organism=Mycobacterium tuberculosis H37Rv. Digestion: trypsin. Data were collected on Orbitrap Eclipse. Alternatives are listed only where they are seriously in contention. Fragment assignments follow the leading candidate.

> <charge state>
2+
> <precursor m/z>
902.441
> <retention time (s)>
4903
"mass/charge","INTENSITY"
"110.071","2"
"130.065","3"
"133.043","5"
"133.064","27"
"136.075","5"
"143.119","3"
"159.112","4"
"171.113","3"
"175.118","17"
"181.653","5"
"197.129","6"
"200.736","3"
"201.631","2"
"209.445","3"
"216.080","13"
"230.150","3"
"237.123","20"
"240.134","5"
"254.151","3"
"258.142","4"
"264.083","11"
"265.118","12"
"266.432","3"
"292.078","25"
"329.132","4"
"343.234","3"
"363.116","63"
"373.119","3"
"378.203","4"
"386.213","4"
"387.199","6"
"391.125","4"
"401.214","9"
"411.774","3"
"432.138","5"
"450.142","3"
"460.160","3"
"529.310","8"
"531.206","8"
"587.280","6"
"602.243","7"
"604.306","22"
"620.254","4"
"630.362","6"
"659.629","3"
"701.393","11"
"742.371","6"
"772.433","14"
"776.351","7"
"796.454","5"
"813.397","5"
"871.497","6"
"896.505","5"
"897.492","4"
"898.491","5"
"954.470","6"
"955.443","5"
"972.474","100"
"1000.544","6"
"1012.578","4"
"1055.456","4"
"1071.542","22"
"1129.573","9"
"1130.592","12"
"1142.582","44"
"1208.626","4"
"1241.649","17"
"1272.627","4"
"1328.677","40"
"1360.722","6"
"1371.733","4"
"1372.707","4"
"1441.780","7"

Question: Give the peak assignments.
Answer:
175.118 y1 +R
604.306 y5
776.351 y7 +GD
972.474 y9 +PV
1071.542 y10 +V
1142.582 y11 +A
1241.649 y12 +V
1328.677 y13 +S
292.078 b2 +C(+57.02)M
363.116 b3 +A
587.280 y5-NH3
954.470 y9-H2O
955.443 y9-NH3
133.043 a1
264.083 a2
143.119 int VA-CO
171.113 int VA
197.129 int VP
254.151 int PVG

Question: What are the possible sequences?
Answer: C(+57.02)MAISVAVPVGDQTAER, near certain
Probable co-eluting peptide: TYLAM(+15.99)C(+57.02)SVEGGM(+15.99)EIEEVAATKPER [z=3] - b2 265.118, b3 378.203, y3 401.214, y4 529.310, y5 630.362, y6 701.393, y7 772.433, y8 871.497, y9 1000.544